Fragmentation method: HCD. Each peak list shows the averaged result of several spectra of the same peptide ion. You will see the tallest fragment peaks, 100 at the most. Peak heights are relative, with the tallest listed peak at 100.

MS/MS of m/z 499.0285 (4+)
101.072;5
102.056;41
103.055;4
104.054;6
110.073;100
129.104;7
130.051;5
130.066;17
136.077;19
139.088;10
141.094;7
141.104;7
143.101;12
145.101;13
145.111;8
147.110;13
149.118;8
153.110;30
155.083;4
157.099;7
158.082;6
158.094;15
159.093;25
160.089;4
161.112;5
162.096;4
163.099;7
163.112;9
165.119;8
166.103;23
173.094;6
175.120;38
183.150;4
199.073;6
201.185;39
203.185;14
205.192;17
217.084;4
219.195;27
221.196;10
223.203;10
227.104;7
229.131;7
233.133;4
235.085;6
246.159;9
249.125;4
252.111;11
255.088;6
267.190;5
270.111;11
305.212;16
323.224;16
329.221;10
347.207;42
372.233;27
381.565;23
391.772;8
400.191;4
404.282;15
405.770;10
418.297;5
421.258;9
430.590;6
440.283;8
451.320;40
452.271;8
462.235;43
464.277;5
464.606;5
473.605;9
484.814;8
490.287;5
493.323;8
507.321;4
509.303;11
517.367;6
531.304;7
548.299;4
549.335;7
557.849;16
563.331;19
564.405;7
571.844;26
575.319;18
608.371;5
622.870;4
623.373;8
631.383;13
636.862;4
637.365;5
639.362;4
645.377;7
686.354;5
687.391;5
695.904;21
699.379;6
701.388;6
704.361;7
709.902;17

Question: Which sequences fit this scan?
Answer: (itraq8)-RRPLWEFEIDTAR
Assignment confidence: very strong

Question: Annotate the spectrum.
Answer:
* 175.120 = y1
* 246.159 = y2
* 347.207 = y3
* 462.235 = y4
* 575.319 = y5
* 704.361 = y6
* 507.321 = b5++
* 571.844 = b6++
* 381.565 = b6+++
* 645.377 = b7++
* 430.590 = b7+++
* 709.902 = b8++
* 473.605 = b8+++
* 158.094 = y1-NH3
* 229.131 = y2-NH3
* 686.354 = y6-H2O
* 405.770 = b4-NH3++
* 563.331 = b6-NH3++
* 636.862 = b7-NH3++
* 701.388 = b8-NH3++
* 102.056 = immonium E
* 159.093 = immonium W
* 305.212 = tag ion
* 637.365 = b7-NH3++ iso1

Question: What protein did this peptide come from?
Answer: DNA mismatch repair protein MutS (mutS, P23909), residues 198 to 210.

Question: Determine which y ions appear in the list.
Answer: y1, y2, y3, y4, y5 and y6.

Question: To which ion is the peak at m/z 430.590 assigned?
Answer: m/z 430.590 is identified as b7+++, representing the first 7 residues (RRPLWEF), charge 3+.

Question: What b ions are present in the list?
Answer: b5, b6, b7 and b8.